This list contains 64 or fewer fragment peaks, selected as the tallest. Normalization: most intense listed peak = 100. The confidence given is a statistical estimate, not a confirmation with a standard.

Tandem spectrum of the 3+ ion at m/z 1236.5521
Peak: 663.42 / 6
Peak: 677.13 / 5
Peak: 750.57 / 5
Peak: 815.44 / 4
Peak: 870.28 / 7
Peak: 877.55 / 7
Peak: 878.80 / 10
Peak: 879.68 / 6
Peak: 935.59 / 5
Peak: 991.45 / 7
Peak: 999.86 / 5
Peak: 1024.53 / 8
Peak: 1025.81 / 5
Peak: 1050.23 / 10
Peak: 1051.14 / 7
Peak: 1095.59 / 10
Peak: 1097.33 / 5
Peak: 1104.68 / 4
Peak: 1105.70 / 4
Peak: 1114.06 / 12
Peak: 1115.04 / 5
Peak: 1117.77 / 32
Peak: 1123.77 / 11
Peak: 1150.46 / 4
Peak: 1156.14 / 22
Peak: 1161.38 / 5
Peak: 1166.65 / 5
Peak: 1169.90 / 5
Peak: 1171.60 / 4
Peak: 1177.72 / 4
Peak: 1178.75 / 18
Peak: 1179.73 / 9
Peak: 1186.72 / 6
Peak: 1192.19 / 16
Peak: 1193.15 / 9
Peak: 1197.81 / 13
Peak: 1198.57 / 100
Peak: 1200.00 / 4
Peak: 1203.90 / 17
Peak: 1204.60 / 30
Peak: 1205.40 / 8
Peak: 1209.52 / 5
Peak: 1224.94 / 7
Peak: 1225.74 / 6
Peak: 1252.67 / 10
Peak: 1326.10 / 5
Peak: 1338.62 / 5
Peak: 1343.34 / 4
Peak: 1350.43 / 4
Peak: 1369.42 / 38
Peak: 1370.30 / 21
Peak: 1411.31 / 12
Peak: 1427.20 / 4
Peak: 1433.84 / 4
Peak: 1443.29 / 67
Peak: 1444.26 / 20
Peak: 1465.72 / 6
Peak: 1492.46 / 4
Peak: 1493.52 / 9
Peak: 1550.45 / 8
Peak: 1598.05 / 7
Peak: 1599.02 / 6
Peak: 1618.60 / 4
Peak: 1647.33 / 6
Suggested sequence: IEGGS[Phospho]SNVFSM[Oxidation]FEQTQIQEFKEAFTIMDQNR
Posterior probability: 50%
Next best: IEGGSS[Phospho]NVFSM[Oxidation]FEQTQIQEFKEAFTIMDQNR - 45%
From protein: Myosin regulatory light chain 2, ventricular/cardiac muscle isoform (Myl2, P51667)
Taxon: Mus musculus
Observed mass: 3706.634 Da
What each peak is (first sequence):
663.42,y5
877.55,y7
1024.53,y8
1095.59,y9
750.57,y12(2+)
935.59,y15(2+)
1050.23,y17(2+)
1114.06,y18(2+)
1369.42,y22(2+)
1492.46,y24(2+)
1117.77,y27(3+)
1156.14,y29(3+)
1178.75,y19(2+) or b20(2+)
1203.90,precursor-H3PO4(3+)

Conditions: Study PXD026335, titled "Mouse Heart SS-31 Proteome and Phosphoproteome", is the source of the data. The sample derives from Mus musculus. Cleavage enzyme: trypsin. Note that fragmentation was by CID. Low-resolution MS/MS; allow 0.5 m/z on fragment masses.